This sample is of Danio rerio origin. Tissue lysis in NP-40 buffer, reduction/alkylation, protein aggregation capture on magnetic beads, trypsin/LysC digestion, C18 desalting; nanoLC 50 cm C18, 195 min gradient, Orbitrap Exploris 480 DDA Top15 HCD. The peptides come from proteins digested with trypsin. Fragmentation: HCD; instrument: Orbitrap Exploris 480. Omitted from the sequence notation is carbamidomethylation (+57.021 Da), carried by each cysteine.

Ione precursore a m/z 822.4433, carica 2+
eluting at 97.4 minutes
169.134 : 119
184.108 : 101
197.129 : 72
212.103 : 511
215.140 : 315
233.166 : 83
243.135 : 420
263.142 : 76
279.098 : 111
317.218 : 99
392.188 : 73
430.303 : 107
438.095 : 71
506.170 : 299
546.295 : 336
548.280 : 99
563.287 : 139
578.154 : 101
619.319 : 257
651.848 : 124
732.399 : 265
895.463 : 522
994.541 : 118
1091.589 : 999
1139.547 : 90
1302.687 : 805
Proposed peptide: ELVPNPVYIAQGTSR
Probability correct: 99%
Mods: none
Molecular formula: C73H118N20O23
Monoisotopic mass: 1642.8679 Da
Precursor error: +2.5 ppm
Cleavages seen: 8 of 14
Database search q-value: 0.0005
Protein match: Uncharacterized protein isoform X1 (zgc:136872, A0AC58HNJ4)
Protein positions: 80-94
Species: Danio rerio
Measured neutral mass: 1642.872 Da
Peptide ends: one end was not made by the enzyme
Order taken from the database: E1-L2, P4-N5, Q11-R15
Assignments:
m/z 169.134: int VP-CO
m/z 184.108: int PN-CO
m/z 197.129: int VP
m/z 212.103: int PN
m/z 215.140: a2
m/z 243.135: b2
m/z 263.142: int VY
m/z 546.295: y10++
m/z 548.280: y5
m/z 619.319: y6
m/z 651.848: y12++
m/z 732.399: y7
m/z 895.463: y8
m/z 994.541: y9
m/z 1091.589: y10
m/z 1302.687: y12